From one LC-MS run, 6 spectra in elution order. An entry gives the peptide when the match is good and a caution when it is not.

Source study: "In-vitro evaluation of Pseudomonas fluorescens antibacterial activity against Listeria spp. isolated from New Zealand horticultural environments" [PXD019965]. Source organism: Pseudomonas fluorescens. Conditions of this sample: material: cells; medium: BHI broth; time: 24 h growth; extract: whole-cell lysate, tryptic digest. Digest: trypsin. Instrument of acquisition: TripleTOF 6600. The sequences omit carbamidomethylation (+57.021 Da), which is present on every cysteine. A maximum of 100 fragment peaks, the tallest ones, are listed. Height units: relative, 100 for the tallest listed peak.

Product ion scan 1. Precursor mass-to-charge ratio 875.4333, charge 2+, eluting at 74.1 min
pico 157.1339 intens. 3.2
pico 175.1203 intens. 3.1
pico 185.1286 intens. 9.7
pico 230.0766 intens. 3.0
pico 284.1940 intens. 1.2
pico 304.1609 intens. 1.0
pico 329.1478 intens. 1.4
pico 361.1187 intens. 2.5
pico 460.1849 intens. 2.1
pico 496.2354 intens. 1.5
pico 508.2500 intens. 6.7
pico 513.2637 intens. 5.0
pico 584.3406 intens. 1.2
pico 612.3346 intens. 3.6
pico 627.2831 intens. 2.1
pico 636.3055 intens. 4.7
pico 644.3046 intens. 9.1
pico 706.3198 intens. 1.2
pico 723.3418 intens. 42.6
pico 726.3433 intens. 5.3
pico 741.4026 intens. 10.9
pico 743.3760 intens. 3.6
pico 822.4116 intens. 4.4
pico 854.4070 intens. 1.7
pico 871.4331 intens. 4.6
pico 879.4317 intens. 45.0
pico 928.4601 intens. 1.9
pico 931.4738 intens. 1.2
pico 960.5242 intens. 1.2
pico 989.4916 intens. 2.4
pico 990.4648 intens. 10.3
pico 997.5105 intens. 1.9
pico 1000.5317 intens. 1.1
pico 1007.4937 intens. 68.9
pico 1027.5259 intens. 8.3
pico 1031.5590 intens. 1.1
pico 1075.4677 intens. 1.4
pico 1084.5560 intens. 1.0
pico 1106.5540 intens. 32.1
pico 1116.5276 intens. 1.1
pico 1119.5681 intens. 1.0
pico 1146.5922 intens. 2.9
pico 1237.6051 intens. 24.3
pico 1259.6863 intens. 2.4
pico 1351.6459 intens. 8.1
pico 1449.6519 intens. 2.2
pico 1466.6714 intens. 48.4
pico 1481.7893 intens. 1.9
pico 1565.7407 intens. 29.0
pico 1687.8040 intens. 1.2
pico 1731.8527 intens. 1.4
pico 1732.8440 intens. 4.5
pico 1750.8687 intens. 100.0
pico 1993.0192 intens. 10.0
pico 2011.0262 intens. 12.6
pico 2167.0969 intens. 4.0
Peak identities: nothing assigned
Proposed sequence: not identified

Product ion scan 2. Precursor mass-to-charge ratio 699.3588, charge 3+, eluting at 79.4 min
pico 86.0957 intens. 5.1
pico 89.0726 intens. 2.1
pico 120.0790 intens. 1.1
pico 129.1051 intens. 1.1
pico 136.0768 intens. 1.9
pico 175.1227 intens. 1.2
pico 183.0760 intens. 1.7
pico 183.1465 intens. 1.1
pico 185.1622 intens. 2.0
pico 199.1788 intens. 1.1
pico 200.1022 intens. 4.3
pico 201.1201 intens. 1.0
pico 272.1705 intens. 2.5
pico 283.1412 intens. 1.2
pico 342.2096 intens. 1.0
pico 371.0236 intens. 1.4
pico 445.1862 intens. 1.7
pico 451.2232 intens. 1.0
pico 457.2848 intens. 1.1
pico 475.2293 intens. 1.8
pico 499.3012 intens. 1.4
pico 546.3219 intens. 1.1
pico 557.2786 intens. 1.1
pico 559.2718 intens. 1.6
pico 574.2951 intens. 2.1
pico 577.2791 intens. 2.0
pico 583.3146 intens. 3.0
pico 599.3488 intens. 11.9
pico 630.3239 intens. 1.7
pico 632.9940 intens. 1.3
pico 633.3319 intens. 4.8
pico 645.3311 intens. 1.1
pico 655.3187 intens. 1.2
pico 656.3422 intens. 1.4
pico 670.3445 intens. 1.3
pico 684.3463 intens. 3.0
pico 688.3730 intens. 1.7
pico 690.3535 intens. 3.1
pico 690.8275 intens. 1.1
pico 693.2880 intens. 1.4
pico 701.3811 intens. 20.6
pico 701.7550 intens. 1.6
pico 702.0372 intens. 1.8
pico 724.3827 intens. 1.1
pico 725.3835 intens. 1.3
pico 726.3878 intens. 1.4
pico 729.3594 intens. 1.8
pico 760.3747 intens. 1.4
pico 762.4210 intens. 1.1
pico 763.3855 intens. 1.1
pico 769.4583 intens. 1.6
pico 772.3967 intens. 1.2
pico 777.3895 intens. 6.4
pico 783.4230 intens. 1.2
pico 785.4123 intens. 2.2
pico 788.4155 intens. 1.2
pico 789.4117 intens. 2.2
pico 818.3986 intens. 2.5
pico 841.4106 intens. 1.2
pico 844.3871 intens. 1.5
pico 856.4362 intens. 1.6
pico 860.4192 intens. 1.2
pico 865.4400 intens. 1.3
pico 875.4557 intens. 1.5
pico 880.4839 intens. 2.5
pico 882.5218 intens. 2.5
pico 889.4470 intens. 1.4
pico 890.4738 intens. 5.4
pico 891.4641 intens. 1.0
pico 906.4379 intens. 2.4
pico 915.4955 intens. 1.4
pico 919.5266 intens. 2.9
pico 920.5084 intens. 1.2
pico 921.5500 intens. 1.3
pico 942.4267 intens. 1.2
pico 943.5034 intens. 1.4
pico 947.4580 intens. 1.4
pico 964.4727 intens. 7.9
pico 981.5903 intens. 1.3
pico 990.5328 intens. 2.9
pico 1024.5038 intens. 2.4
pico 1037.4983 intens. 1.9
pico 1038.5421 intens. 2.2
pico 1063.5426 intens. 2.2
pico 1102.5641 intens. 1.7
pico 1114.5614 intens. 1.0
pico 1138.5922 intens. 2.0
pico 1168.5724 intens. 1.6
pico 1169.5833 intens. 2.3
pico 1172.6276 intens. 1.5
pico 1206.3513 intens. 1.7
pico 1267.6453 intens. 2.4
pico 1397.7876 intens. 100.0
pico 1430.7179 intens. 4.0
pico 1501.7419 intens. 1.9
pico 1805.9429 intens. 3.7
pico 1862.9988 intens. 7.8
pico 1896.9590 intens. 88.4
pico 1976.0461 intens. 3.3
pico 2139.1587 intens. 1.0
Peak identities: 457.2848 y4, 789.4117 y8, 890.4738 y9, 1168.5724 y11, 1267.6453 y12, 1430.7179 y13, 1501.7419 y14, 1896.9590 y18, 632.9940 y18+++, 200.1022 b2, 772.3967 y8-NH3, 856.4362 y16-NH3++, 891.4641 y17-H2O++, 183.0760 b2-NH3, 283.1412 int PAN, 630.3239 int PANLAY, 86.0957 L/I immonium, 120.0790 F immonium, 136.0768 Y immonium, 1169.5833 y11 M+1
Proposed sequence: AQPANLAYVMFTSGSTGRPK
Estimated confidence: very likely
Formula: C92H146N26O28S; Explained intensity: 32%

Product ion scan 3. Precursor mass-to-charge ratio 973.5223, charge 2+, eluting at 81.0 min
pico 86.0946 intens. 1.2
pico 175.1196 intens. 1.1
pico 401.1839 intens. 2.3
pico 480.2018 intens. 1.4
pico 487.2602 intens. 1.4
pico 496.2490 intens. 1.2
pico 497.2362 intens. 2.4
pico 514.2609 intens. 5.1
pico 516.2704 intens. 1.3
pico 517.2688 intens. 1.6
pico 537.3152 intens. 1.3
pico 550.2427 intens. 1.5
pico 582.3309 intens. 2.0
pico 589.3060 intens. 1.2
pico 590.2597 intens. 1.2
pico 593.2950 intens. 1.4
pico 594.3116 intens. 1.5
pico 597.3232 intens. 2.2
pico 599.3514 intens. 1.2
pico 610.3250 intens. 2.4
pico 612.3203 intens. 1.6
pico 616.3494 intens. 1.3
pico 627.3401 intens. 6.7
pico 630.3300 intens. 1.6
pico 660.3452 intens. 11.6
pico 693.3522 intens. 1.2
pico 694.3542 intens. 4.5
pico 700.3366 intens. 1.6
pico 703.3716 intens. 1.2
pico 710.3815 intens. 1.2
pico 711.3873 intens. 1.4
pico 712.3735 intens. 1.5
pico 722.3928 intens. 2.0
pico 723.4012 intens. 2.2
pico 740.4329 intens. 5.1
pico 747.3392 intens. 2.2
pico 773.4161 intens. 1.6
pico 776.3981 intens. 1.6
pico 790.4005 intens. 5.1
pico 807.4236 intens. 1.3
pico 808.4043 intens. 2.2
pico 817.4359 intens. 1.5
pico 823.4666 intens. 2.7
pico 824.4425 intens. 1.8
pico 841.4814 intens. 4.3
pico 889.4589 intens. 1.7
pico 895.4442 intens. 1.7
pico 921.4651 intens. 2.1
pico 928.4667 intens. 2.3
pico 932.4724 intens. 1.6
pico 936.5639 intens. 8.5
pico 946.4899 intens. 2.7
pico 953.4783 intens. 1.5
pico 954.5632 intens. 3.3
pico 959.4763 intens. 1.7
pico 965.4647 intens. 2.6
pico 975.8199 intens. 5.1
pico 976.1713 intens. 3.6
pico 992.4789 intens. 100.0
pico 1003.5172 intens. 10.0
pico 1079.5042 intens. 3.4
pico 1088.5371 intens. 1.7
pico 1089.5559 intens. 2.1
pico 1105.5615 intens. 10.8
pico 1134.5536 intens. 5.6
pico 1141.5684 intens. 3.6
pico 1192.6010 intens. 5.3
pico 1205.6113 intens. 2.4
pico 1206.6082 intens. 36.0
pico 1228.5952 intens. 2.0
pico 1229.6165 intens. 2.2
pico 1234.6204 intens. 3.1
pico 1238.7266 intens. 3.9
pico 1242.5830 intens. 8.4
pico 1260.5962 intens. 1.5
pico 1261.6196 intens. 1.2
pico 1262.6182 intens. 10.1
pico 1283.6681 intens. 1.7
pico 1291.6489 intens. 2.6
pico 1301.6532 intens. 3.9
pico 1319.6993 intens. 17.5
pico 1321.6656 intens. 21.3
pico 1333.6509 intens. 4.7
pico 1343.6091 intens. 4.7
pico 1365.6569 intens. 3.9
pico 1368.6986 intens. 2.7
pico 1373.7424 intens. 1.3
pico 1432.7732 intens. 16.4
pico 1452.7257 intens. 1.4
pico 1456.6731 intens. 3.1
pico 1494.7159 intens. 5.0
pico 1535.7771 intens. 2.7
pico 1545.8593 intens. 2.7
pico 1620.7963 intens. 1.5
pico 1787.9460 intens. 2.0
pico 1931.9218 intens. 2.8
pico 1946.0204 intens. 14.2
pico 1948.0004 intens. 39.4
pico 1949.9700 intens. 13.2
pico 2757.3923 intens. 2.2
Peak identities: 175.1196 y1, 496.2490 y4, 694.3542 y6, 808.4043 y7, 895.4442 y8, 992.4789 y9, 1105.5615 y10, 1206.6082 y11, 1319.6993 y12, 660.3452 y12++, 1432.7732 y13, 1545.8593 y14, 1787.9460 y16, 401.1839 b4, 514.2609 b5, 627.3401 b6, 740.4329 b7, 841.4814 b8, 954.5632 b9, 1088.5371 y10-NH3, 497.2362 b5-NH3, 610.3250 b6-NH3, 723.4012 b7-NH3, 823.4666 b8-H2O, 824.4425 b8-NH3, 936.5639 b9-H2O, 599.3514 a6, 1946.0204 p, 86.0946 L/I immonium
Proposed sequence: TGQNLILTLPSNPTTGYR
Estimated confidence: likely
Other possibilities: NGQTLILTLPSNPTTGYR - long shot

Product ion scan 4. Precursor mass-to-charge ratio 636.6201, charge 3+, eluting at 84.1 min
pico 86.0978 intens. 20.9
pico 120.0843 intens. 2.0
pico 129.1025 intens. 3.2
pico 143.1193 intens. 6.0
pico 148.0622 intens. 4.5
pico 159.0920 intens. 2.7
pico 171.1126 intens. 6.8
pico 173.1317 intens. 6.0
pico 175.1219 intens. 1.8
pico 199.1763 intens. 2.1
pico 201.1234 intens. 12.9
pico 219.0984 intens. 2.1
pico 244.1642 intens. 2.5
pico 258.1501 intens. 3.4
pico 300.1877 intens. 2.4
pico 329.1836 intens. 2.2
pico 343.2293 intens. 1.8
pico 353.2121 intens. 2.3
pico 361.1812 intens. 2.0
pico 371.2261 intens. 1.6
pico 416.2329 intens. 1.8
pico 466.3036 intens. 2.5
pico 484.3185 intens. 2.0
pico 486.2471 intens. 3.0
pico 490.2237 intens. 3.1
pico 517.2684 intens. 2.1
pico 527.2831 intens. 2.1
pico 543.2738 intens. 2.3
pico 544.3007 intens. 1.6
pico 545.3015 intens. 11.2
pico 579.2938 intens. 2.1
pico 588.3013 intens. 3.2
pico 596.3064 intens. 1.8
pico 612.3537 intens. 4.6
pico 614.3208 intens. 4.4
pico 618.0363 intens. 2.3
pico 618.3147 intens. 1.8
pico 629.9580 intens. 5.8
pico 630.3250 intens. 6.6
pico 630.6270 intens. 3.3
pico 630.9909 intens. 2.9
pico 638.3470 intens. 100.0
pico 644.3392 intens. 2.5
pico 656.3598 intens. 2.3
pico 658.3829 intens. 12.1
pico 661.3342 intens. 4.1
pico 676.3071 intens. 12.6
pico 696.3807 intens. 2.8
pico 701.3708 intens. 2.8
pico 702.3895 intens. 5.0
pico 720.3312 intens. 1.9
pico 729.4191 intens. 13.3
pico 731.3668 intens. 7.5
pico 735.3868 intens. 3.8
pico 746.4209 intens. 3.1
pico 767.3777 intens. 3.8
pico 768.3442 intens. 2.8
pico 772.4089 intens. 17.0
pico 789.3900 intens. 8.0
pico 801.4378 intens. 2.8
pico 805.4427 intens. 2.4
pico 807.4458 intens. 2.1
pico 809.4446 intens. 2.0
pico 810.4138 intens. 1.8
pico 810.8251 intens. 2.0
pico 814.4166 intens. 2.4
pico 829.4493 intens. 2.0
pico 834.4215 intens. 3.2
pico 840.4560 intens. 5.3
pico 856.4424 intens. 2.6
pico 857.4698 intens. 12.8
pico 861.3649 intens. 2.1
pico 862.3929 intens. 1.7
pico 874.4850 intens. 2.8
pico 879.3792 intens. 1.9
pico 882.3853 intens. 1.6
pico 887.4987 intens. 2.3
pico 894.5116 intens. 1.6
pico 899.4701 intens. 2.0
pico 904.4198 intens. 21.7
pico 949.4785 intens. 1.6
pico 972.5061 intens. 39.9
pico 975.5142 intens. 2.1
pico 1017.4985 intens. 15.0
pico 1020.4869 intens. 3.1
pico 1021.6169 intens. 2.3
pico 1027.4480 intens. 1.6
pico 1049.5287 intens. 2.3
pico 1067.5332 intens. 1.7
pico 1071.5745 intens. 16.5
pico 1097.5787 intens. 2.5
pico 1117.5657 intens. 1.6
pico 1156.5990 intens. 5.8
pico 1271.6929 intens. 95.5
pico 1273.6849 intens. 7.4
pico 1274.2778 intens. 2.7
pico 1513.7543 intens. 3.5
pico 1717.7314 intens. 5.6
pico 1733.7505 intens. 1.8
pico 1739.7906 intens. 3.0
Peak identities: nothing assigned
Proposed sequence: no peptide assigned

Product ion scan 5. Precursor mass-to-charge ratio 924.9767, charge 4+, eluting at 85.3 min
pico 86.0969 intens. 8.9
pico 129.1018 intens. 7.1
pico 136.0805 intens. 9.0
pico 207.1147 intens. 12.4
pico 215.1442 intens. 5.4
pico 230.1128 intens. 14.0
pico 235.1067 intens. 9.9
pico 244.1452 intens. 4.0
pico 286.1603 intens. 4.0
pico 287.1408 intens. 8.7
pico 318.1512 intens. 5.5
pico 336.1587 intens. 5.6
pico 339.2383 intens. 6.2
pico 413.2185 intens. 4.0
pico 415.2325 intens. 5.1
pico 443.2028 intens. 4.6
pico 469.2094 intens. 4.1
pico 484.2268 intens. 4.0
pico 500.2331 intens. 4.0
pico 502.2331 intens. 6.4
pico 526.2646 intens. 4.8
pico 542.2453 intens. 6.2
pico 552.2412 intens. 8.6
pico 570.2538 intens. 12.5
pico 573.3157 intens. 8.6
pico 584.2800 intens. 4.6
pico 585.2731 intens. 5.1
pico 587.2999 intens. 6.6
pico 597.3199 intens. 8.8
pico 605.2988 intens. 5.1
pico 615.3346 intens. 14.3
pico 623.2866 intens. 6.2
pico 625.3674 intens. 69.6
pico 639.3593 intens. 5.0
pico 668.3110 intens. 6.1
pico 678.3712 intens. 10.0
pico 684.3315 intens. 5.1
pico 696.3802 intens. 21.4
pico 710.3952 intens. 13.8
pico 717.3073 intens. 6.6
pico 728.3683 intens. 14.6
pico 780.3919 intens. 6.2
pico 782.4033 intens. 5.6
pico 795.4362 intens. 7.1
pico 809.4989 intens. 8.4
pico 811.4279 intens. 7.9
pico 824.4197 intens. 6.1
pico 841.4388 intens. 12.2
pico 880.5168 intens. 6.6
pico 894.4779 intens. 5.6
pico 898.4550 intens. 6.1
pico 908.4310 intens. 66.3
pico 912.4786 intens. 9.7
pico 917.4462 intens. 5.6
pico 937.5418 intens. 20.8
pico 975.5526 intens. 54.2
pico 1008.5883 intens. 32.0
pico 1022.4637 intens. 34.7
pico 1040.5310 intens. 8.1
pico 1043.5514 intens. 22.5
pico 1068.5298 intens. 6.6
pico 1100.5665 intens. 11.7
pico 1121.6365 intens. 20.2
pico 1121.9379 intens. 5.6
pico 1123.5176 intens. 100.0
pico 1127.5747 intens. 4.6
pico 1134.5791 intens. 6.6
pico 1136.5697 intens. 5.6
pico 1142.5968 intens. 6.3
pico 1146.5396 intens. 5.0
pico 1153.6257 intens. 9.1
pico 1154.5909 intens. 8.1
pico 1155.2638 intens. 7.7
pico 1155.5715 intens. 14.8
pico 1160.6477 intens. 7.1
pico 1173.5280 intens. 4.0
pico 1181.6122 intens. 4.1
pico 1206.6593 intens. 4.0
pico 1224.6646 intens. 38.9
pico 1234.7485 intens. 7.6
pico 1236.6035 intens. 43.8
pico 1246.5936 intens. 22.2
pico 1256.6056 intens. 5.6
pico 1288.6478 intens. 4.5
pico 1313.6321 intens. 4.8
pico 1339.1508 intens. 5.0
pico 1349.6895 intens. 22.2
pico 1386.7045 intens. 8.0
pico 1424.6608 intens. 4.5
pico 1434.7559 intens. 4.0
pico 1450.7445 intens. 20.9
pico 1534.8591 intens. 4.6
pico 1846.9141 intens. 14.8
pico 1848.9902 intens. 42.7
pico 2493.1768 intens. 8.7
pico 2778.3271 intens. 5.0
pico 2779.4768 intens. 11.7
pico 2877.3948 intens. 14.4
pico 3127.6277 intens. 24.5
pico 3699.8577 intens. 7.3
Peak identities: nothing assigned
Proposed sequence: unidentified

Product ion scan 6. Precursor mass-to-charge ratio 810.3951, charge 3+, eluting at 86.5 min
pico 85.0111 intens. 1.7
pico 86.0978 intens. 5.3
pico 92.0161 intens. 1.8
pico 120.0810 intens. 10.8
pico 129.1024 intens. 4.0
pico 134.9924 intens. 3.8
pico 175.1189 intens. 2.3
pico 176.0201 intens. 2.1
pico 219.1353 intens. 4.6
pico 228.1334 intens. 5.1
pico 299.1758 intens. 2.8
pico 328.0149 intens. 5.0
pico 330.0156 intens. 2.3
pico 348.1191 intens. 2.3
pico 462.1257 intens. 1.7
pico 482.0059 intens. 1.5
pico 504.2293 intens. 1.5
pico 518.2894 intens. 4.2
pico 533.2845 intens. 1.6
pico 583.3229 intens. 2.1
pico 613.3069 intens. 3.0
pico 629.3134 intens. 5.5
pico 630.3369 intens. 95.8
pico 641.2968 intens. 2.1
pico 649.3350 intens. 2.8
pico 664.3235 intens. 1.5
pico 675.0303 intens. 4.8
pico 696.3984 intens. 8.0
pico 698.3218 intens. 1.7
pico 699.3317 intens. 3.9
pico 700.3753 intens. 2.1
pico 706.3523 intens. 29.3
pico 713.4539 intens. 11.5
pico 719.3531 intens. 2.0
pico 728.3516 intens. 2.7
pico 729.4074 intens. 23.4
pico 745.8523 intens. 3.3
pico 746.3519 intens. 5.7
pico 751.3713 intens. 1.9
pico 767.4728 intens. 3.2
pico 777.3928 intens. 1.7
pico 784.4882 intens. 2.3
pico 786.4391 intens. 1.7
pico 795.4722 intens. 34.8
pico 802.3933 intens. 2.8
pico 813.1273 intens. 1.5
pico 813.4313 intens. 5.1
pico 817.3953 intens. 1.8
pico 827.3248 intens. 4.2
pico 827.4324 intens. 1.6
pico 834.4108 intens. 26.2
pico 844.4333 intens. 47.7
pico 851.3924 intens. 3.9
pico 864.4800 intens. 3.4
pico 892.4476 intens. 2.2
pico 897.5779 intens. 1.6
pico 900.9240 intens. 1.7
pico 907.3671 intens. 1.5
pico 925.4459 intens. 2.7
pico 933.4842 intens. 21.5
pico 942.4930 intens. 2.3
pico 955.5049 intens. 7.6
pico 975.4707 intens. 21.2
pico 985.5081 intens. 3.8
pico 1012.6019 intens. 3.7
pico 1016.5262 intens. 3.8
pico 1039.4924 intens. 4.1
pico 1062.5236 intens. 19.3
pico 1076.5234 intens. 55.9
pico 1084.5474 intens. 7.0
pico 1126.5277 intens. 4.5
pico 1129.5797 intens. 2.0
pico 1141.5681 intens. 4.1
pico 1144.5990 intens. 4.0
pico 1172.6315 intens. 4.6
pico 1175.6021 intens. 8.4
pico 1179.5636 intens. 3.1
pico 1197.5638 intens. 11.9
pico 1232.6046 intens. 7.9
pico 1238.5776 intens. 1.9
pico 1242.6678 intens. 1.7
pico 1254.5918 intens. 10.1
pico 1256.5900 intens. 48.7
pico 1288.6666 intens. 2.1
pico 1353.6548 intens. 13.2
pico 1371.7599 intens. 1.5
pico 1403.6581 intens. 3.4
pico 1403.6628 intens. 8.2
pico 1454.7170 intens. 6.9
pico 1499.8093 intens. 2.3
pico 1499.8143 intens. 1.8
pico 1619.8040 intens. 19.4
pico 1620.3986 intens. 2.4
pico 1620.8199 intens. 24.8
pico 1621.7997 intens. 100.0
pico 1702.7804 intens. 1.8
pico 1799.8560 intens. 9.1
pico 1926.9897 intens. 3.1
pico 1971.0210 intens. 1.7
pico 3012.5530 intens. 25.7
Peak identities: nothing assigned
Proposed sequence: unknown